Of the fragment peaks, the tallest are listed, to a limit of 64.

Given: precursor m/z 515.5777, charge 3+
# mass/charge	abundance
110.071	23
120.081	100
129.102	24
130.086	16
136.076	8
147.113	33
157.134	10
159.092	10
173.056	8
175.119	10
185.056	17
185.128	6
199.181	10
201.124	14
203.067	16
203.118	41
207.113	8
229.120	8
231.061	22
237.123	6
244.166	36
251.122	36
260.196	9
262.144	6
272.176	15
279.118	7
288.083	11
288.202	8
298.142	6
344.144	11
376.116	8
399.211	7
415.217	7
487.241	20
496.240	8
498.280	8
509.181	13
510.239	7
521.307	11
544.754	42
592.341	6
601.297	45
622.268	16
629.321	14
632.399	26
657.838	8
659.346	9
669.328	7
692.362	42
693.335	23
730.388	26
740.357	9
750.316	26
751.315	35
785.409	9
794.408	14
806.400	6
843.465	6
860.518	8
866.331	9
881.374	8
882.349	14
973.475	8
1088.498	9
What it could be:
1. DDILN[+0.9840]GSHPVSFDK, confident
Mods: deamidation on N5
Chemical formula: C67H101N17O25
Theoretical neutral mass: 1543.7155 Da
Precursor error: -2.7 ppm
Share of listed intensity explained: 41%
Bond coverage: 8 of 13
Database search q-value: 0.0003
Protein: Talin-1 (Tln1, P26039)
Location: 221-234
Precursor neutral mass: 1543.711 Da
Order not shown by the fragments: G6-S7, P9-V10, S11-D13
What each peak is:
110.07,imm. H
120.08,imm. F
129.10,y1-H2O
130.09,y1-NH3
147.11,y1
203.07,a2
231.06,b2
344.14,b3
415.22,y7++
487.24,y9++
496.24,y4
544.75,y10++
601.30,y11++
657.84,y12++
692.36,y6
973.48,y9
1088.50,y10

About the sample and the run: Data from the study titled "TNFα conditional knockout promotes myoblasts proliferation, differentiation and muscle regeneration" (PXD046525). The sample was obtained from Mus musculus. The study asks how loss of TNFα in muscle affects myoblast differentiation and which proteins in the TNFα pathway change. Primary myoblasts from floxed control and TNFα conditional knockout mice were differentiated for 2 days, and their nuclear and cytoplasmic proteins were profiled separately. The sample: material: primary myoblasts; genotype: floxed control (Tnf flox); time: 2 days differentiation; extract: cytoplasmic protein fraction. enzyme=trypsin. Acquired on Orbitrap Exploris 480 with HCD.